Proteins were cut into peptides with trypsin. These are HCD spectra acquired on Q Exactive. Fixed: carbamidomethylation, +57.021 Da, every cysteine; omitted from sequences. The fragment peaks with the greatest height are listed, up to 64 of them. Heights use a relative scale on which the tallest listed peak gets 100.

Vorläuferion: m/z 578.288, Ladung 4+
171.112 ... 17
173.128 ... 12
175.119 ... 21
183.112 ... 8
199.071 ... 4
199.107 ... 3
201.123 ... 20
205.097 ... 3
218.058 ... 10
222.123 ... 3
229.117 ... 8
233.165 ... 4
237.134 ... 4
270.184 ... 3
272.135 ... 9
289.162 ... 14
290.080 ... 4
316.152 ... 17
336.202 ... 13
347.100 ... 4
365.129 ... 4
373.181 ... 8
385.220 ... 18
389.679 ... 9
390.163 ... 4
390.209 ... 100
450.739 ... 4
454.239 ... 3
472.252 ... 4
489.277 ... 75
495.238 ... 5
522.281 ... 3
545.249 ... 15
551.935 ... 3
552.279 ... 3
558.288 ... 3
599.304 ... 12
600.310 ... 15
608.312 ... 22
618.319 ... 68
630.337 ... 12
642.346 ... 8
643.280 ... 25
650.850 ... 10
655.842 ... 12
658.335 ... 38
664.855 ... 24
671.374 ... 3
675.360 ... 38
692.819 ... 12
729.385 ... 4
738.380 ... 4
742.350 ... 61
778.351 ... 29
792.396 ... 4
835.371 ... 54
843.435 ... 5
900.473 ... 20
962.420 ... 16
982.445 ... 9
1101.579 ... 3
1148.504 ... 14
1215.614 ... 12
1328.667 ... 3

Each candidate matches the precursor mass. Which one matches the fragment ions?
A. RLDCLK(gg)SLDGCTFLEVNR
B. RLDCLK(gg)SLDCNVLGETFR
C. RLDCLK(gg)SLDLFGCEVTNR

C, peptide RLDCLK(gg)SLDLFGCEVTNR.

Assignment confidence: near certain, 99%
Annotated peaks: 175.119 y1; 289.162 y2; 390.209 y3; 489.277 y4; 618.319 y5; 778.351 y6; 389.679 y6^2; 835.371 y7; 982.445 y8; 385.220 b3; 545.249 b4; 658.335 b5; 900.473 b6; 450.739 b6^2; 1215.614 b9; 608.312 b9^2; 664.855 b10^2; 738.380 b11^2; 272.135 y2-NH3; 373.181 y3-NH3; 472.252 y4-NH3; 600.310 y5-H2O; 599.304 b9-H2O^2; 655.842 b10-H2O^2; 729.385 b11-H2O^2; 630.337 a5; 173.128 int(SL-CO); 183.112 int(SL-H2O); 201.123 int(SL); 205.097 int(FG); 218.058 int(GC); 229.117 int(LD); 290.080 int(CE); 316.152 int(SLD); 347.100 int(GCE); 365.129 int(FGC); 558.288 int(K(gg)SLD)